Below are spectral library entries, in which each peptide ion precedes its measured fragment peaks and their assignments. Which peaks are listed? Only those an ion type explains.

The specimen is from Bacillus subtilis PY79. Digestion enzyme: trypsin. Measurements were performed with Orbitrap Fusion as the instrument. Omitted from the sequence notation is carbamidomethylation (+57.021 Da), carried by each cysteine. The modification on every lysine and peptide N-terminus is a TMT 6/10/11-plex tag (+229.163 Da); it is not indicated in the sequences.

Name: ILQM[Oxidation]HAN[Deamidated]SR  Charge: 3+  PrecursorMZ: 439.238
101.071   6 (imm. Q) | 110.072   63 (imm. H) | 158.093   11 (y1-NH3) | 175.119   26 (y1) | 230.171   52 (intact tag) | 245.125   10 (y2-NH3) | 262.152   100 (y2) | 315.260   25 (a1) |
324.131   4 (int. HAN[Deamidated]) | 343.255   48 (b1) | 377.179   10 (y3) | 428.345   5 (a2) | 448.217   32 (y4) | 456.340   54 (b2) | 556.404   14 (a3) | 584.399   53 (b3) |
585.276   31 (y5) | 667.436   17 (b4-CH4SO) | 668.313   12 (y6-CH4SO) | 909.454   4 (y8-CH4SO)
Confidence in the match: secure

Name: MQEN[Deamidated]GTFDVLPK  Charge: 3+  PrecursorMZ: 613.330
120.081   26 (imm. F) | 230.171   32 (intact tag) | 237.169   13 (y2++) | 263.104   7 (int. FD) | 361.212   7 (b1) | 376.277   39 (y1) | 473.330   100 (y2) | 489.271   11 (b2) |
586.415   10 (y3) | 590.319   2 (a3) | 618.314   11 (b3) | 685.484   2 (y4) | 733.341   25 (b4) | 790.364   19 (b5) | 800.510   2 (y5) | 863.417   9 (a6) |
873.400   18 (b6-H2O) | 891.411   23 (b6) | 1010.479   2 (a7) | 1020.471   2 (b7-H2O) | 1038.479   4 (b7) | 1135.497   10 (b8-H2O) | 1153.506   65 (b8) | 1252.575   3 (b9)
Confidence in the match: secure

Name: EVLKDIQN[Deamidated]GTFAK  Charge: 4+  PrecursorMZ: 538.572
120.081   19 (imm. F) | 230.171   16 (intact tag) | 359.214   4 (b1) | 376.277   35 (y1) | 447.315   38 (y2) | 458.283   7 (b2) | 473.294   3 (int. KD) | 594.383   13 (y3) |
734.441   3 (y5-H2O) | 752.454   2 (y5) | 849.469   3 (y6-H2O) | 867.481   3 (y6) | 900.631   2 (a4) | 928.627   12 (b4) | 1043.654   100 (b5) | 1128.743   3 (a6) |
1156.734   23 (b6) | 1256.803   7 (a7) | 1284.798   23 (b7) | 1382.800   3 (b8-NH3) | 1399.824   13 (b8) | 1428.851   4 (a9) | 1456.846   10 (b9) | 1529.900   4 (a10) |
1539.883   9 (b10-H2O) | 1557.895   4 (b10)
Confidence in the match: secure

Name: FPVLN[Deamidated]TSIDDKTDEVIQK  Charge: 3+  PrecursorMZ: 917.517
120.081   2 (imm. F) | 169.134   11 (int. PV-CO) | 197.129   9 (int. PV) | 230.171   100 (intact tag) | 310.213   2 (int. PVL) | 349.245   27 (a1) | 376.277   18 (y1) | 377.240   37 (b1) |
425.240   4 (int. PVLN[Deamidated]) | 474.294   6 (b2) | 487.310   3 (y2-NH3) | 504.336   14 (y2) | 545.367   6 (a3) | 573.362   12 (b3) | 617.420   12 (y3) | 658.451   3 (a4) |
686.447   6 (b4) | 689.372   2 (int. DDKT) | 716.489   5 (y4) | 801.474   16 (b5) | 845.532   10 (y5) | 960.559   4 (y6) | 967.041   2 (y13-NH3++) | 1043.593   2 (y7-H2O) |
1061.609   5 (y7) | 1217.667   2 (b9) | 1418.866   20 (y8) | 1533.894   12 (y9) | 1648.919   3 (y10) | 1849.037   5 (y12) | 1906.033   8 (b13) | 1950.085   23 (y13) |
2035.070   6 (b14) | 2048.093   2 (y14-NH3) | 2065.111   11 (y14) | 2178.198   6 (y15) | 2374.316   9 (y17)
Confidence in the match: secure